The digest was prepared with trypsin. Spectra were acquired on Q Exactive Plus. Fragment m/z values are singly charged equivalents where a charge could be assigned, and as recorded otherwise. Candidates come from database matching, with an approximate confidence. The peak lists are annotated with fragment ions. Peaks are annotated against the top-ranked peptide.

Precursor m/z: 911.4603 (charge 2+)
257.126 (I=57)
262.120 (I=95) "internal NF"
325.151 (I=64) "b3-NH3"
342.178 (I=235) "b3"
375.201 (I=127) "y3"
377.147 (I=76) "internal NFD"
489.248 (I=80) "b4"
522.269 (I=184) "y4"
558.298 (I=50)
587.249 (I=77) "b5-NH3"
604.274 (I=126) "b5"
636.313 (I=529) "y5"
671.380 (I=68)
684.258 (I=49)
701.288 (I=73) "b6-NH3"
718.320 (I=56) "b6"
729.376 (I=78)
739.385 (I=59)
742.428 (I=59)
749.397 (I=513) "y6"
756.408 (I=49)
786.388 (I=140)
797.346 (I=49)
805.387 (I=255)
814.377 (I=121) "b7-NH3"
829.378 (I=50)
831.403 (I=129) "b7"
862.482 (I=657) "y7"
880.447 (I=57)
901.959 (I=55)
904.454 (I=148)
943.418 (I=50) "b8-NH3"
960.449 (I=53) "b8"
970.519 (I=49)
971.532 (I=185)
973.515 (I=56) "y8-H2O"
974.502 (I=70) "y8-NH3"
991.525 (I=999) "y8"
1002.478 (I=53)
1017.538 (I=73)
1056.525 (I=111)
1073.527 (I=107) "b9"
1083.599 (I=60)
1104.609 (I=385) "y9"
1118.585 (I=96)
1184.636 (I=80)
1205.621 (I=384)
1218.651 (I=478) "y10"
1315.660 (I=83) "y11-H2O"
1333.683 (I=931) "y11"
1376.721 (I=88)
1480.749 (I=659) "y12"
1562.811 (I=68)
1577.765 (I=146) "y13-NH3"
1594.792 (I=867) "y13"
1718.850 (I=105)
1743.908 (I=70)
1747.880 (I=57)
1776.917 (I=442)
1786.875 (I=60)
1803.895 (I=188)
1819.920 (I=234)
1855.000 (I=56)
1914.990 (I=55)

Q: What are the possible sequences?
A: NINFDNLELLNFEAR
Confidence: near certain, 99%

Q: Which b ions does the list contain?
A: b3, b4, b5, b6, b7, b8 and b9.

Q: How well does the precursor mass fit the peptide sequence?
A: Using the theoretical m/z of 911.4601, one obtains an error of +0.2 ppm.

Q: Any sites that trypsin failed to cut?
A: Zero.